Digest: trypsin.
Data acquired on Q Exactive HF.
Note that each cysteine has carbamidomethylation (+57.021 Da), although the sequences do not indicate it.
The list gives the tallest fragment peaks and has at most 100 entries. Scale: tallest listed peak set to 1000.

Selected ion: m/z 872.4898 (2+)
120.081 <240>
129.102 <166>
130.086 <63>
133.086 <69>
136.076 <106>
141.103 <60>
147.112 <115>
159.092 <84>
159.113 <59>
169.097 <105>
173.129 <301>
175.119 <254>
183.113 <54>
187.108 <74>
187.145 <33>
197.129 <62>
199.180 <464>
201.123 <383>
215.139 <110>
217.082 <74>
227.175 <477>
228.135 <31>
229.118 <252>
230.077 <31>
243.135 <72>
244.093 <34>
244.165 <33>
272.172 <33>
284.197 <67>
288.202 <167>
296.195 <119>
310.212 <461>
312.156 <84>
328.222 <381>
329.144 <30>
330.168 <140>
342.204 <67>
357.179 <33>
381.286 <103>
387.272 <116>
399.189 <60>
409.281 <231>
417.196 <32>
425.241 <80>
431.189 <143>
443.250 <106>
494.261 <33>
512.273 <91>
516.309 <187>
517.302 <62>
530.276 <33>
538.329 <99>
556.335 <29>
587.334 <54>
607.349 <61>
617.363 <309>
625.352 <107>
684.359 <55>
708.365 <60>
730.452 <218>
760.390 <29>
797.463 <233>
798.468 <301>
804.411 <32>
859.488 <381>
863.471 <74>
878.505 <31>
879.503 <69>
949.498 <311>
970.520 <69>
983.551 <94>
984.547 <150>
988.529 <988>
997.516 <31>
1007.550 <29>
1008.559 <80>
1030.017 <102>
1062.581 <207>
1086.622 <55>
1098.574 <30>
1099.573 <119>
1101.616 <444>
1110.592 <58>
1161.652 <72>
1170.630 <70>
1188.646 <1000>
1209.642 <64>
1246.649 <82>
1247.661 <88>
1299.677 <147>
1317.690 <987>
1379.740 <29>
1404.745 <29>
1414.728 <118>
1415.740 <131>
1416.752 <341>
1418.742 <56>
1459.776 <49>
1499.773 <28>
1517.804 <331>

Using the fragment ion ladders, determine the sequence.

The precursor sits at m/z 872.4898 with charge 2+, so the neutral mass is 1742.965 Da.

Take water plus a proton (19.018) as the start and read the y series from the C-terminus:
y1 175.119: +156.101 = R
y2 288.202: +113.083 = L/I
y3 387.272: +99.070 = V
y4 516.309: +129.037 = E
y5 617.363: +101.054 = T
y6 730.452: +113.089 = L/I
y7 859.488: +129.036 = E
y8 988.529: +129.041 = E
y9 1101.616: +113.087 = L/I
y10 1188.646: +87.030 = S
y11 1317.690: +129.044 = E
y12 1416.752: +99.062 = V
y13 1517.804: +101.052 = T
Gap from the last y ion to MH+: 226.17 = perhaps L/I + L/I

b series, read from the N-terminus, beginning at a proton (1.007):
b2 227.175: +226.168 = perhaps L/I + L/I
b3 328.222: +101.047 = T
b5 556.335: +228.113 = a mass that would fit D + L/I, or E + V, or M + P

Partial sequence: [226.168]TVESLEELTEVLR. I and L are not distinguished.

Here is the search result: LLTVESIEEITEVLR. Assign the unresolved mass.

226.168: LL, 226.168 by calculation
The whole peptide comes to 1742.967 Da, against 1742.965 measured.

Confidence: very high, 99%
Identified fragments:
internal-TV-CO: 173.129
y(1): 175.119
internal-TV-H2O: 183.113
internal-LT-CO: 187.145
internal-LT-H2O: 197.129
a(2): 199.180
internal-TV: 201.123
internal-LT: 215.139
internal-ES: 217.082
b(2): 227.175
internal-IE: 243.135
y(2): 288.202
b(3)-H2O: 310.212
internal-TVE-H2O: 312.156
b(3): 328.222
internal-TVE: 330.168
y(3): 387.272
b(4)-H2O: 409.281
internal-TVES: 417.196
internal-LTVE: 443.250
y(4): 516.309
b(5)-H2O: 538.329
b(5): 556.335
y(5): 617.363
b(6)-H2O: 625.352
y(6): 730.452
y(7): 859.488
y(8)-H2O: 970.520
y(8): 988.529
y(9): 1101.616
y(10)-H2O: 1170.630
y(10): 1188.646
y(11)-H2O: 1299.677
y(11): 1317.690
y(12): 1416.752
y(13): 1517.804
Apparently also in the isolation window: DLLDQVLPQLYAETK, charge 2, m/z 873.47; its peaks: y(1) 147.112, b(2) 229.118, b(3) 342.204, b(6) 684.359, y(8) 949.498, y(9) 1062.581, y(10) 1161.652, y(12) 1404.745